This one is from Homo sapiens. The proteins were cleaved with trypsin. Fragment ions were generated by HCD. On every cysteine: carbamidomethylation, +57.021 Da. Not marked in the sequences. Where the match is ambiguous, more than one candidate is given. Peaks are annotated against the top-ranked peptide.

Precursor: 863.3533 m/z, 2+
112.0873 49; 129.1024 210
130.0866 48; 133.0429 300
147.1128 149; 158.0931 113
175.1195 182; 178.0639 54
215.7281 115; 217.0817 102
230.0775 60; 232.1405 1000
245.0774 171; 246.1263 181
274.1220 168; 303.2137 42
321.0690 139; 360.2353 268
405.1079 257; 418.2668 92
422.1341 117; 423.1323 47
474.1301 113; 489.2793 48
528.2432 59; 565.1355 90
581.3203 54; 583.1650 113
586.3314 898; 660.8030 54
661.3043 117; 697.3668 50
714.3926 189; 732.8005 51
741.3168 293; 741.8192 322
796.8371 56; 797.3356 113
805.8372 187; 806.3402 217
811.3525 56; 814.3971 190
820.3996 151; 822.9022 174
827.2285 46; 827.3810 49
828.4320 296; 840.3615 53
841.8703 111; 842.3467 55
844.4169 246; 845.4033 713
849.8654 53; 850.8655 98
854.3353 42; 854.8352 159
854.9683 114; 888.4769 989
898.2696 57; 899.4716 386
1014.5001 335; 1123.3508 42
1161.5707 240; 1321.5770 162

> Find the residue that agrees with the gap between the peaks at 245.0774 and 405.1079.
The spacing of 160.0305 matches cysteine (C) with carbamidomethylation, whose residue mass is 160.0306.

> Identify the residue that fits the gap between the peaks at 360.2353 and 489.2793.
The peaks are 129.0440 apart, matching glutamate (E) with residue mass 129.0426.

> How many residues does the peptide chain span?
14 residues long.

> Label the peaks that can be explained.
ion	m/z
y1	147.1128
y2	303.2137
y3	360.2353
y4	489.2793
y5	586.3314
y6	714.3926
y7	828.4320
y8	899.4716
y9	1014.5001
y10	1161.5707
y11	1321.5770
y11++	661.3043
y12++	741.3168
y13++	805.8372
b2	245.0774
b3	405.1079
b4	565.1355
b6	827.2285
b7	898.2696
y1-H2O	129.1024
y1-NH3	130.0866
y6-NH3	697.3668
y12-NH3++	732.8005
y13-H2O++	796.8371
y13-NH3++	797.3356
b9-NH3	1123.3508
a2	217.0817
parent-H2O++	854.3353
parent-NH3++	854.8352
internal CC	321.0690
internal CFD	423.1323
internal CCFD	583.1650
immonium R-NH3	112.0873
immonium C(cam)	133.0429
y12++ M+1	741.8192
y13++ M+1	806.3402

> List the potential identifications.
{"DECCFDANQPEGRK": "confident, 99%"}

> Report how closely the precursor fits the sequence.
Since the calculated m/z is 863.3514, the error works out to +2.2 ppm.